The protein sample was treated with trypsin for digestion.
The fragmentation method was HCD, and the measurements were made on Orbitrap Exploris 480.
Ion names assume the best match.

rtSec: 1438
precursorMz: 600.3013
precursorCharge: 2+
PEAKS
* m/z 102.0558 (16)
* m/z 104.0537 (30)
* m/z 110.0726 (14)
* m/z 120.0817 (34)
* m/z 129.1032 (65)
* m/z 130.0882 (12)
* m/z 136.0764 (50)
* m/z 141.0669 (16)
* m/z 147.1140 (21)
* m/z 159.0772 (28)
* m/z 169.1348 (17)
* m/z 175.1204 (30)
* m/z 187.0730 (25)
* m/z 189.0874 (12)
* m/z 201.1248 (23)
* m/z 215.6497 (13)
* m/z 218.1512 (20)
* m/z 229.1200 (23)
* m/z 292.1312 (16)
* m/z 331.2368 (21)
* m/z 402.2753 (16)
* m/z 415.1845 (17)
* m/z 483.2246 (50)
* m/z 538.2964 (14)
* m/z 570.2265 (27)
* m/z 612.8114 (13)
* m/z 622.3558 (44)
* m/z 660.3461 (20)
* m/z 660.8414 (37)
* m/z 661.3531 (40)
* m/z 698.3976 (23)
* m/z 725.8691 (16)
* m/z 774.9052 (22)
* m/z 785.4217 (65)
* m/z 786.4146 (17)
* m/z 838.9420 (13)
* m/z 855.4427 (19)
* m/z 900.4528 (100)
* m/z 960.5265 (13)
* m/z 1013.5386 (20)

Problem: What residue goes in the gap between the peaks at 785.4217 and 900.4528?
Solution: The spacing comes out at 115.0311. That corresponds to aspartate (D), residue mass 115.0269.

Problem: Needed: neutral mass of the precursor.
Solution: Computed: 1198.588 Da. Method: (m/z − 1.00728) × 2.

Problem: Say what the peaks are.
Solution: 147.11 (y1) | 218.15 (y2) | 331.24 (y3) | 402.28 (y4) | 622.36 (y6) | 785.42 (y7) | 900.45 (y8) | 1013.54 (y9) | 187.07 (b2) | 415.18 (b4) | 129.10 (y1-18) | 130.09 (y1-17) | 201.12 (y2-17) | 159.08 (a2) | 229.12 (int DI) | 292.13 (int GYA) | 136.08 (Y immonium)

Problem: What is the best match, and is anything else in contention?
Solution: ADIDYGYAIAK
Certainty: very likely, 90%

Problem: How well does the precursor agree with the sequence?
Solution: m/z (calc) = 600.3008; error = +0.9 ppm.